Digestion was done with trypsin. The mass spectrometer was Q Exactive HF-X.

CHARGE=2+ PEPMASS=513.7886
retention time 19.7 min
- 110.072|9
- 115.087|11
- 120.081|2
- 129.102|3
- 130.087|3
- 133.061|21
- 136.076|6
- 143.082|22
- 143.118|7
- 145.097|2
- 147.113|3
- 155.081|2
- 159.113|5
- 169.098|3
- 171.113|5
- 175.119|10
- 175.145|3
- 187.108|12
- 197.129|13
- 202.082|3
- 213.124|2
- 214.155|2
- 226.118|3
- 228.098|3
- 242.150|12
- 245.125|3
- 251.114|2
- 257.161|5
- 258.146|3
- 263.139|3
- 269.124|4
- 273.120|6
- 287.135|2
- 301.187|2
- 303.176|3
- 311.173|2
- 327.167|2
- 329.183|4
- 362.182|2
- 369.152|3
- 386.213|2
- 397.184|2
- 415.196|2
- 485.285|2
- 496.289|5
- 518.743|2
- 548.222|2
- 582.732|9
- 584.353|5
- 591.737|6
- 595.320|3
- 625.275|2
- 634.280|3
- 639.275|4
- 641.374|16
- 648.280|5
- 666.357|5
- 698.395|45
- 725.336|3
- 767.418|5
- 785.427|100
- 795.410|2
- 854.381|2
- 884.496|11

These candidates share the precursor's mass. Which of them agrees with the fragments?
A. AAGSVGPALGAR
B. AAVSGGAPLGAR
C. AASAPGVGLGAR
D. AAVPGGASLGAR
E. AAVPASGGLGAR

B, peptide AAVSGGAPLGAR. Ion matches (b and y): 7 for A, 10 for B, 4 for C, 6 for D and 6 for E.

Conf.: very strong, 99%
What each peak is: 175.119 (y1) | 303.176 (y3) | 584.353 (y6) | 641.374 (y7) | 698.395 (y8) | 785.427 (y9) | 884.496 (y10) | 143.082 (b2) | 242.150 (b3) | 329.183 (b4) | 496.289 (y5-NH3) | 767.418 (y9-H2O) | 311.173 (b4-H2O) | 115.087 (a2) | 214.155 (a3) | 301.187 (a4) | 143.118 (AV-CO internal) | 159.113 (VS-CO internal) | 169.098 (AP internal) | 171.113 (AV internal) | 187.108 (VS internal) | 202.082 (SGG internal) | 226.118 (GAP internal) | 258.146 (AVS internal) | 273.120 (SGGA internal)